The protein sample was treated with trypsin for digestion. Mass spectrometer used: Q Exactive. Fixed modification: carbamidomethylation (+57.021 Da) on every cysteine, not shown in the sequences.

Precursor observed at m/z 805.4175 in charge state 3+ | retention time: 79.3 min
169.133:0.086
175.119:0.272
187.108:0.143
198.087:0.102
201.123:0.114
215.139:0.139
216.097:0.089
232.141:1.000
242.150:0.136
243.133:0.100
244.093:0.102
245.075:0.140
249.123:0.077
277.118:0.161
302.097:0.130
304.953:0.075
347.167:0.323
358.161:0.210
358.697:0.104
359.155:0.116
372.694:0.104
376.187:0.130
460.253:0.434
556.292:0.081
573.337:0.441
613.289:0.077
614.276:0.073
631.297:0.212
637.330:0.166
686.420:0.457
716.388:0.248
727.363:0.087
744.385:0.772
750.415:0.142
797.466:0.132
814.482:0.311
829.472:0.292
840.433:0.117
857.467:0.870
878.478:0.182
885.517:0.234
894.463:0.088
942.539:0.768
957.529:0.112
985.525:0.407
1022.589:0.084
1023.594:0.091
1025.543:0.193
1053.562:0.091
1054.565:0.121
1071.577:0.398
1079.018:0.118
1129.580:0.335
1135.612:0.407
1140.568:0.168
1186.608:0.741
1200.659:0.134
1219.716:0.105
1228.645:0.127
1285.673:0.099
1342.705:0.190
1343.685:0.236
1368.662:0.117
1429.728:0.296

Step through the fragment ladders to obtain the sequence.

The precursor's neutral mass is 2413.231 Da, given m/z 805.4175 and charge 3+.

y-ion series, C-terminus onward, starting at 19.018 (water plus a proton):
y1 175.119: +156.101 = R
y2 232.141: +57.022 = G
y3 347.167: +115.026 = D
y4 460.253: +113.086 = L/I
y5 573.337: +113.084 = L/I
y6 686.420: +113.083 = L/I
y7 814.482: +128.062 = Q
y8 885.517: +71.035 = A
y9 942.539: +57.022 = G
y10 1071.577: +129.038 = E
y11 1186.608: +115.031 = D
y12 1285.673: +99.065 = V
y13 1342.705: +57.032 = G
y14 1429.728: +87.023 = S
Spacing between the final y ion and MH+: 984.51 = residues not identified by this step

From the N-terminus, the b series, with one proton (1.007) as its origin:
b 631.297: +630.290 = residues not identified by this step
b 744.385: +113.088 = L/I
b 857.467: +113.082 = L/I
b 985.525: +128.058 = Q
b 1129.580: +144.055 = possibly G + S (order not shown)
b 1228.645: +99.065 = V
b 1343.685: +115.040 = D

Sequence with mass gaps: [gap 630.290]LLQSGVDEGAQLLLDGR. L is written for L/I.

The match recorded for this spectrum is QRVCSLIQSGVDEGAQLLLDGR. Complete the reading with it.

QRVC(+57.02)S weighs 630.291, for the gap of 630.290.
The peptide's calculated mass is 2413.238 Da.

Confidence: 0.99
Peak identities:
y1: 175.12
y2: 232.14
y3: 347.17
y4: 460.25
y5: 573.34
y6: 686.42
y7: 814.48
y8: 885.52
y9: 942.54
y10: 1071.58
y11: 1186.61
y12: 1285.67
y13: 1342.71
y14: 1429.73
b5: 631.30
b6: 744.39
b6++: 372.69
b7: 857.47
b8: 985.53
b10: 1129.58
b11: 1228.65
b12: 1343.69
y10-H2O: 1053.56
b5-H2O: 613.29
b5-NH3: 614.28
b6-NH3: 727.36
b7-NH3: 840.43
b10-H2O++: 556.29
b19-H2O++: 1025.54
a6: 716.39
a7: 829.47
a8: 957.53
a11: 1200.66
internal QS-H2O: 198.09
internal SL: 201.12
internal QS: 216.10
internal IQ: 242.15
internal DE: 245.08
internal DEG: 302.10
internal SGVD: 359.16